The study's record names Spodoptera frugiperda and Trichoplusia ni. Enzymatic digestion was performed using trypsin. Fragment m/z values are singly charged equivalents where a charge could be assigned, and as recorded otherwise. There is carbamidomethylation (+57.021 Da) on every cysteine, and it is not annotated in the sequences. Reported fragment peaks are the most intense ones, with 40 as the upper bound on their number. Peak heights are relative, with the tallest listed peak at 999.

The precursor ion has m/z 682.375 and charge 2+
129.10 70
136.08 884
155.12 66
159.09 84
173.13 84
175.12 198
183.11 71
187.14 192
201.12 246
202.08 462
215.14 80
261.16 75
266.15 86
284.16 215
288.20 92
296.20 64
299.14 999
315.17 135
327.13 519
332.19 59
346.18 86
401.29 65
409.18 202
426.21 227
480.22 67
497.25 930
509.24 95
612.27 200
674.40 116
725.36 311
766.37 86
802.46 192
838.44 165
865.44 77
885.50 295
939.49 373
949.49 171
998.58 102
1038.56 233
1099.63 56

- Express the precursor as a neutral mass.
  The expression (m/z − 1.00728) × 2 evaluates to 1362.735 Da.

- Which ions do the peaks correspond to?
  175.12 = y1 +R; 288.20 = y2 +L; 401.29 = y3 +L; 674.40 = y5 +CL; 802.46 = y6 +Q; 949.49 = y7 +M[+15.9949]; 201.12 = b2 +LS; 885.50 = y7-CH4SO; 998.58 = y8-CH4SO; 1099.63 = y9-CH4SO; 183.11 = b2-H2O; 284.16 = b3-H2O; 173.13 = a2

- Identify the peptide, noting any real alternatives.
  1. LSTIM[+15.9949]QCLLLR (99%)